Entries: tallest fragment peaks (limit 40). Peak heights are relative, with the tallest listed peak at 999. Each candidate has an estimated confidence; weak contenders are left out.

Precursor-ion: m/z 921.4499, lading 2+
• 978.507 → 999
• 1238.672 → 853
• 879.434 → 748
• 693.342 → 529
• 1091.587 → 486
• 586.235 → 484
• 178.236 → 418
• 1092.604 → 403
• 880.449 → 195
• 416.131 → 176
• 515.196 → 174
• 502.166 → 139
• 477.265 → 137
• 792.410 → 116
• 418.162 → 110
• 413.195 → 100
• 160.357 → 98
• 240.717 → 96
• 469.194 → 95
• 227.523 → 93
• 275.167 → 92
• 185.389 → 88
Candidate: GASDSWFIVSVSETTQK [0.99]
Elemental formula: C81H124N20O29; Calculated monoisotopic mass: 1840.8843 Da; Matched intensity: 69%; Bonds covered: 9 of 16; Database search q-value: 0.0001; Protein's organism: Trichoplusia ni; Stretches of unproven order: G1-S5, S12-E13, Q16-K17
Annotation: 275.167: y_2 +QK, 477.265: y_4 +TT, 693.342: y_6 +SE, 792.410: y_7 +V, 879.434: y_8 +S, 978.507: y_9 +V, 1091.587: y_10 +I, 1238.672: y_11 +F, 418.162: b_5, 586.235: b_6-H2O

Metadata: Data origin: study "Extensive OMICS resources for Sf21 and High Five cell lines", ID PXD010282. The study covers Spodoptera frugiperda and Trichoplusia ni. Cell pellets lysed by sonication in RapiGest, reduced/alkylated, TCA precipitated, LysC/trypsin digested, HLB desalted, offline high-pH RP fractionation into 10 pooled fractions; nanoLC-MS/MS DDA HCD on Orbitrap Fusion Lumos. The sample: strain: High Five; material: cells; extract: tryptic peptides, high pH reversed-phase prefractionated; method: MaxQuant Andromeda peak list, HCD FTMS. The digest was prepared with trypsin. Multiply charged fragments may be listed at their singly charged m/z, since the data were charge-deconvoluted.